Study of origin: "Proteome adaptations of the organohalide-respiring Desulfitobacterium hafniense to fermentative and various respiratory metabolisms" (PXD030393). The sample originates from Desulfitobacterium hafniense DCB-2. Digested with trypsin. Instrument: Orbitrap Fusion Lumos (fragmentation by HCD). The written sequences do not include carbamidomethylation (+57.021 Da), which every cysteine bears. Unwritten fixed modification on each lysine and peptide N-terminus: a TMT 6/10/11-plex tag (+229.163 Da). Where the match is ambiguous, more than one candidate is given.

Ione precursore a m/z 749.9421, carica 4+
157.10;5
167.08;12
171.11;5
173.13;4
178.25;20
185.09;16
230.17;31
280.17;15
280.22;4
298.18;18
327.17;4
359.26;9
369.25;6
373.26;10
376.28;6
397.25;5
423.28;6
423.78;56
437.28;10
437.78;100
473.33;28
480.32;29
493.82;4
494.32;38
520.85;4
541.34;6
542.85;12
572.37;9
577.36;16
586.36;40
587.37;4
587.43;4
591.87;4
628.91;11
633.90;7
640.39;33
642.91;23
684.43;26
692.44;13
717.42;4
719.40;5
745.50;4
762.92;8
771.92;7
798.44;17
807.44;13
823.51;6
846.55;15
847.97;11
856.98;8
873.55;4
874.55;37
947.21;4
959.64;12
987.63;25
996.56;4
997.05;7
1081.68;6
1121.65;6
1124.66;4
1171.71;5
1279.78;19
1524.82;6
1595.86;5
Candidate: unknown
Observed mass: 2995.739 Da